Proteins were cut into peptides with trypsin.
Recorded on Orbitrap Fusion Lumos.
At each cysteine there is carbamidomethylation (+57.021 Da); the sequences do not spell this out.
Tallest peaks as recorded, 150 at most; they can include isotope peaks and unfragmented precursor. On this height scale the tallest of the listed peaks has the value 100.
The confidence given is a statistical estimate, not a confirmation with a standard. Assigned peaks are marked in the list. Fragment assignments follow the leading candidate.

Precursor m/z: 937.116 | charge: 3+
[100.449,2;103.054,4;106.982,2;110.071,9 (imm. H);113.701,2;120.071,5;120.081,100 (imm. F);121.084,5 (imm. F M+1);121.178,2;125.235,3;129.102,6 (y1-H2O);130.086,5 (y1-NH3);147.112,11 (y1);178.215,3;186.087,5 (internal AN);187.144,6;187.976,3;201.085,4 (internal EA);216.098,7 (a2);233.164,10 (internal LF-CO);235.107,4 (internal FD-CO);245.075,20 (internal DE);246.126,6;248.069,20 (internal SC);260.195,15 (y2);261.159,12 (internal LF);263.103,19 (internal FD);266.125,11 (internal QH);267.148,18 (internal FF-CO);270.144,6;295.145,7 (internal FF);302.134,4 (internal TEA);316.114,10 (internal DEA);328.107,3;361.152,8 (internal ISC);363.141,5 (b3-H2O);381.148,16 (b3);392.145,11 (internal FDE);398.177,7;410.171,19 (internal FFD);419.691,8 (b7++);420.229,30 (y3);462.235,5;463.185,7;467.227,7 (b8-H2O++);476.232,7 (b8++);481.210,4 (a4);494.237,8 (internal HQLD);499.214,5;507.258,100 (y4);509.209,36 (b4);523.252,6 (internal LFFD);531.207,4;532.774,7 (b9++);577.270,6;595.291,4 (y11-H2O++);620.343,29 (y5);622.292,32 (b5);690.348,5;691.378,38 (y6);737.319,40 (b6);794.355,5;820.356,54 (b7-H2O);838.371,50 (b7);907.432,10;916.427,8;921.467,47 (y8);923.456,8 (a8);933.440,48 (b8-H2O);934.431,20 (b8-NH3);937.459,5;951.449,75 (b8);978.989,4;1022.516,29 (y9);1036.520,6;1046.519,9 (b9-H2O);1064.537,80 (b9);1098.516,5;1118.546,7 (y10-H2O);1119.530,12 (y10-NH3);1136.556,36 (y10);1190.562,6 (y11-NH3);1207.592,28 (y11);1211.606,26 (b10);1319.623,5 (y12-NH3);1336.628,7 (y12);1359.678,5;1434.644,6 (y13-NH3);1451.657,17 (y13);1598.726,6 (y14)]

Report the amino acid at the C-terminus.
Lysine, written K.

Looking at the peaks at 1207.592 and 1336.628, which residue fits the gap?
Difference 129.036, in line with glutamate (E) (residue mass 129.043).

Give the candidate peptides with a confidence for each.
1. DQHQLDTILFFDEANTTEAISCIK, 99%